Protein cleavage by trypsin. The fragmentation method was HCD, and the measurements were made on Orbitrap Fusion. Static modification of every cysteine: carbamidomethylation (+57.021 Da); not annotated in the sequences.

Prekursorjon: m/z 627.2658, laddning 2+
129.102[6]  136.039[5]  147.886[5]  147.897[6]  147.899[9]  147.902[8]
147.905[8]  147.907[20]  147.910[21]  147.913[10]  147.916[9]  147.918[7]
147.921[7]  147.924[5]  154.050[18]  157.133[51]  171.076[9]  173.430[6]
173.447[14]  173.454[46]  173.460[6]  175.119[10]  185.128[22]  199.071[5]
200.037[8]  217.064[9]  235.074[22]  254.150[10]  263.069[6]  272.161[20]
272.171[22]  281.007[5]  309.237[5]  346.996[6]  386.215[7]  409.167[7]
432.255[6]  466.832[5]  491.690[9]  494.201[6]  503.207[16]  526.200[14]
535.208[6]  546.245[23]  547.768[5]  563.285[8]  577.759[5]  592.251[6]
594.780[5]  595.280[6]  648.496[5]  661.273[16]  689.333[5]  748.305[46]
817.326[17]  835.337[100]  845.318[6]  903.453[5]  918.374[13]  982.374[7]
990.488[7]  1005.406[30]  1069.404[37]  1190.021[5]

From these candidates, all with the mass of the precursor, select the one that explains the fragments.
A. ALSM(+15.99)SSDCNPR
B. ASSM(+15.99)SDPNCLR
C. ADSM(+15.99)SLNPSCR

Choose A, ALSM(+15.99)SSDCNPR.

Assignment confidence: 99%
Matched peaks: 157.13 -> a2 | 175.12 -> y1 | 185.13 -> b2 | 217.06 -> internal SM(+15.99)-H2O | 235.07 -> internal SM(+15.99) | 254.15 -> b3-H2O | 272.16 -> b3 | 272.17 -> y2 | 386.22 -> y3 | 409.17 -> y7-H2O^2 | 491.69 -> y8^2 | 503.21 -> y9-CH4SO^2 | 526.20 -> y9-H2O^2 | 535.21 -> y9^2 | 546.25 -> y4 | 661.27 -> y5 | 748.31 -> y6 | 817.33 -> y7-H2O | 835.34 -> y7 | 918.37 -> y8-CH4SO | 1005.41 -> y9-CH4SO | 1069.40 -> y9